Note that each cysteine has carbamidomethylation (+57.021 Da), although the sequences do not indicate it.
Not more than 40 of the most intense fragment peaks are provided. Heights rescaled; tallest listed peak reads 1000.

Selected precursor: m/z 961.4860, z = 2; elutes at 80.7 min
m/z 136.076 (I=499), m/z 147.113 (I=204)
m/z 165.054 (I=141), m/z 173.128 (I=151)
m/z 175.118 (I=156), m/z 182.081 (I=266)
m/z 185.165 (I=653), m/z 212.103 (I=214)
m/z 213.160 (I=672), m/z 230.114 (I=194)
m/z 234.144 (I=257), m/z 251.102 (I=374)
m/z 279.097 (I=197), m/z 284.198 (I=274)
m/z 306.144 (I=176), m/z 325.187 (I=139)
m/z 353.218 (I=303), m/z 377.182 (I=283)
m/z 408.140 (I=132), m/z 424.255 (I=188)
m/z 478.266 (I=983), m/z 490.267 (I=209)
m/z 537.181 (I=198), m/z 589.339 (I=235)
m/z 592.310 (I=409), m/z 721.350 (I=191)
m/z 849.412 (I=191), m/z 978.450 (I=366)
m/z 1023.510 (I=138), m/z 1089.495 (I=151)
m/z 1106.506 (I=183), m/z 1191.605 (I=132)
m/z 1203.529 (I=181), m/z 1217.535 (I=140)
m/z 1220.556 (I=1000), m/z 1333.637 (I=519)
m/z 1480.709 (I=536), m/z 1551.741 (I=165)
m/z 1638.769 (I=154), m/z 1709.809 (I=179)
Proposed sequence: LVASAFINQEQENPFSK, 0.99
Modified residues: none
Calculated monoisotopic mass: 1920.9581 Da
Mass error: -0.4 ppm
Matched intensity: 76%
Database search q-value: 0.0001
Observed mass: 1920.957 Da
Stretches of unproven order: L1-V2, P14-F15
Fragment assignments:
mz,ion
147.113,y1
185.165,a2
212.103,internal NP
213.160,b2
230.114,internal ASA
234.144,y2
284.198,b3
306.144,internal SAF
353.218,b4-18
377.182,internal ASAF
424.255,b5-18
478.266,y4
589.339,b6
592.310,y5
721.350,y6
849.412,y7
978.450,y8
1089.495,y9-17
1106.506,y9
1203.529,y10-17
1220.556,y10
1333.637,y11
1480.709,y12
1551.741,y13
1638.769,y14
1709.809,y15

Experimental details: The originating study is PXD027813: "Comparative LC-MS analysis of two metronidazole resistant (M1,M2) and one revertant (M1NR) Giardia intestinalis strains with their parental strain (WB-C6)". The sample was obtained from Giardia lamblia ATCC 50803. Experimental condition: material: trophozoite cells; medium: TYI-S-33; strain: WB-C6; genotype: parental, metronidazole sensitive. Proteins were digested with trypsin. Spectra from Q Exactive Plus, fragmentation method HCD.